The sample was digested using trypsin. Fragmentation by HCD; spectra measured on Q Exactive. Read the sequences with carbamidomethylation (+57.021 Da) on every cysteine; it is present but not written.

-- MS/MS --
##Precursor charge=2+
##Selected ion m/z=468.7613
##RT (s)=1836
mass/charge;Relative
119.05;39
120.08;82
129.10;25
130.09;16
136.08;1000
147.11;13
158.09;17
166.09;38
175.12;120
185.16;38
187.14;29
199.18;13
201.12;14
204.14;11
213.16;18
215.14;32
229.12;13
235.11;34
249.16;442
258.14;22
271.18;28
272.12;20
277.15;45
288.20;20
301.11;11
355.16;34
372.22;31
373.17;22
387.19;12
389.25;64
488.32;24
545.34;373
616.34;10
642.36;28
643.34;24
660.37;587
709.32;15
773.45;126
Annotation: 136.08 = imm(Y), 158.09 = y(1)-17, 175.12 = y(1), 187.14 = int. TI-28, 201.12 = int. VT, 215.14 = int. TI, 229.12 = int. LD, 249.16 = a(2), 258.14 = int. GVT, 271.18 = y(2)-17, 272.12 = int. DGV, 277.15 = b(2), 288.20 = y(2), 372.22 = y(3)-17, 373.17 = int. DGVT, 389.25 = y(3), 488.32 = y(4), 545.34 = y(5), 642.36 = y(6)-18, 643.34 = y(6)-17, 660.37 = y(6), 773.45 = y(7)
Hits: {"YLDGVTIR": 0.99}
Chemical formula: C42H69N11O13
Theoretical neutral mass: 935.5076 Da
Mass error: +0.4 ppm
Matched intensity: 88%
Cleavages seen: 7 of 7
Measured neutral mass: 935.508 Da
Order taken from the database: none